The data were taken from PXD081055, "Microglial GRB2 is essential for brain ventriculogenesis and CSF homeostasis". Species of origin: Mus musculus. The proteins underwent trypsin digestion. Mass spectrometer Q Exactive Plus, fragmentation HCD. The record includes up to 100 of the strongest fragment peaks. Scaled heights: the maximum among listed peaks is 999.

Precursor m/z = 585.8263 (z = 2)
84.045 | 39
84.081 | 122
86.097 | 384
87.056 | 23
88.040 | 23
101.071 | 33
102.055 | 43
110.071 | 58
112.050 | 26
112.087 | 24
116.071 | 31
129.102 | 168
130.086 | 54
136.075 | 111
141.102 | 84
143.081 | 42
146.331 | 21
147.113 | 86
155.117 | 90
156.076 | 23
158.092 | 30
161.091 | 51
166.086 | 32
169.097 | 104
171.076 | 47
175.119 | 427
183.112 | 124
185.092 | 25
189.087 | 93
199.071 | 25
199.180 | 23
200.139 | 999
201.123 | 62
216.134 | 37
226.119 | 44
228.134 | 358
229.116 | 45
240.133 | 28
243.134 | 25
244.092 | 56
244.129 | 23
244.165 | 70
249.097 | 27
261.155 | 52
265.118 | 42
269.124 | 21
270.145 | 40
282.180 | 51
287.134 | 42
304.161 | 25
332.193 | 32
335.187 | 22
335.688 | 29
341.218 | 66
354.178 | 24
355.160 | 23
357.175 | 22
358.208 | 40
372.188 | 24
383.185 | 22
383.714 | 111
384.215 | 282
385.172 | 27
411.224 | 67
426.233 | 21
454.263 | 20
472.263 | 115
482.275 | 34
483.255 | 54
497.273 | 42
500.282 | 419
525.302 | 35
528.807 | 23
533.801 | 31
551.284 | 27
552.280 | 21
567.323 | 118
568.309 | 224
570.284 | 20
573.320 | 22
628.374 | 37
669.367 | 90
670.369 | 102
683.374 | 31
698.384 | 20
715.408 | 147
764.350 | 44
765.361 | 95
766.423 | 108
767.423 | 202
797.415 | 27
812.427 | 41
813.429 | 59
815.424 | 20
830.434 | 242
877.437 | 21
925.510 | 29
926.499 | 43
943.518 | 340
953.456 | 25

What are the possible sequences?
1. NILDSKPAANK (confident)

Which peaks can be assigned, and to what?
{"147.113": "y1", "261.155": "y2", "332.193": "y3", "500.282": "y5", "628.374": "y6", "715.408": "y7", "358.208": "y7^2", "830.434": "y8", "943.518": "y9", "472.263": "y9^2", "528.807": "y10^2", "228.134": "b2", "341.218": "b3", "129.102": "y1-H2O", "130.086": "y1-NH3", "244.129": "y2-NH3", "483.255": "y5-NH3", "698.384": "y7-NH3", "812.427": "y8-H2O", "925.510": "y9-H2O", "926.499": "y9-NH3", "87.056": "a1", "200.139": "a2", "141.102": "internal PA-CO", "143.081": "internal AA", "169.097": "internal PA", "201.123": "internal LD-CO", "216.134": "internal SK", "229.116": "internal LD", "240.133": "internal PAA", "354.178": "internal PAAN", "84.081": "imm(K-NH3)", "86.097": "imm(L/I)", "88.040": "imm(D)"}

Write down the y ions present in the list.
y1, y2, y3, y5, y6, y7, y8, y9 and y10.

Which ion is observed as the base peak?
m/z 200.139 = a2; the first 2 residues (NI), charge 1+, minus CO.

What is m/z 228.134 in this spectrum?
The peak at m/z 228.134 is assigned to b2, which represents the first 2 residues (NI), charge 1+.

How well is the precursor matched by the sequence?
Error -2.0 ppm vs. calculated m/z 585.8275.